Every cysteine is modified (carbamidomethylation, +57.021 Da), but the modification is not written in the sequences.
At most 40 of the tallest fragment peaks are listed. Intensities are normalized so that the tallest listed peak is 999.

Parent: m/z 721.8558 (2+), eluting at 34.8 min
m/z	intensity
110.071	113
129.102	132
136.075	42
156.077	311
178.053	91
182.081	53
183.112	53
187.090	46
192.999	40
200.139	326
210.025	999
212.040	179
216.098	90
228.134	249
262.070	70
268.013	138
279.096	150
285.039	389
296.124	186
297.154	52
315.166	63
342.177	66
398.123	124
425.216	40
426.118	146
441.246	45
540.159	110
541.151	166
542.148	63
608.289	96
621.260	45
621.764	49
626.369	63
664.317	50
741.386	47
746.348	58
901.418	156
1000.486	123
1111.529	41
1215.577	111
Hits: {"NLSQVCDGKVSVH": 0.99}
Chemical formula: C59H99N19O21S
Theoretical neutral mass: 1441.6984 Da
Matched intensity: 34%
Cleavages seen: 8 of 12
Taxon: Homo sapiens
Measured neutral mass: 1441.697 Da
Termini: one end was not made by the enzyme
Marked peaks:
a2: 200.139
y1: 156.077
b2: 228.134
y8: 901.418
y9: 1000.486
imm H: 110.071
y11: 1215.577
y11^2: 608.289
y3: 342.177
b3: 315.166
b3-H2O: 297.154
y7: 741.386
y4: 441.246
b4-H2O: 425.216

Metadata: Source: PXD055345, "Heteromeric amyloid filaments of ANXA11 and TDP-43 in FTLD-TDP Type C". The sample under study is from Homo sapiens. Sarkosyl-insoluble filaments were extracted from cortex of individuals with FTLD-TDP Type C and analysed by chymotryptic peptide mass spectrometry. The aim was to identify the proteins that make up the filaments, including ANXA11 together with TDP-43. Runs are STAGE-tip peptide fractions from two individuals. Sample conditions: material: prefrontal cortex, sarkosyl-insoluble filament extract; clinical group: FTLD-TDP type C; extract: sarkosyl-insoluble, chymotrypsin digest; fraction: 2. The protease used was chymotrypsin. Fragmentation: HCD; instrument: Q Exactive Plus.